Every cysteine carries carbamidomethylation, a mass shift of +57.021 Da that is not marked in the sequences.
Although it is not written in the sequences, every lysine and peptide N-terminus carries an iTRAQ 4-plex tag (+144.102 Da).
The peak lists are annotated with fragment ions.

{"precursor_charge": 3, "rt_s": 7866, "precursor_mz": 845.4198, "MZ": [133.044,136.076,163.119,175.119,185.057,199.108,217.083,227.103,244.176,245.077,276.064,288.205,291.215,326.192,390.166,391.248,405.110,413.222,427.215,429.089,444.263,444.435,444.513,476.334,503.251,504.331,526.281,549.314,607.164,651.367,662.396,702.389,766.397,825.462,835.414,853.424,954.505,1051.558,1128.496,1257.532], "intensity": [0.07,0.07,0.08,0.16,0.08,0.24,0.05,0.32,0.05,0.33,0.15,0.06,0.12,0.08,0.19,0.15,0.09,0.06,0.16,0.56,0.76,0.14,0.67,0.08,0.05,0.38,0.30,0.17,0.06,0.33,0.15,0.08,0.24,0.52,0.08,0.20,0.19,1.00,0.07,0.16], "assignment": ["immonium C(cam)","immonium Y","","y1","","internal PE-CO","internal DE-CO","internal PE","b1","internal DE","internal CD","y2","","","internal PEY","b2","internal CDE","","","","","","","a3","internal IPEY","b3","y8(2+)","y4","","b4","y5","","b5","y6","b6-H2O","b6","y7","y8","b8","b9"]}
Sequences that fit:
#1 VFIM(+15.99)DSCDELIPEYLNFIR (confident)
Calculated monoisotopic mass: 2533.2355 Da
Mass error: +0.8 ppm
Backbone bonds with an ion: 15 of 18
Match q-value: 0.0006
Protein match: Heat shock protein HSP 90-beta (HSP90AB1, P08238)
Organism: Homo sapiens
Stretches of unproven order: C7-D8, N16-F17

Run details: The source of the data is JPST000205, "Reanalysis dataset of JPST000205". The sample comes from Homo sapiens. Protein digestion was performed with trypsin. The instrument was LTQ Orbitrap Velos.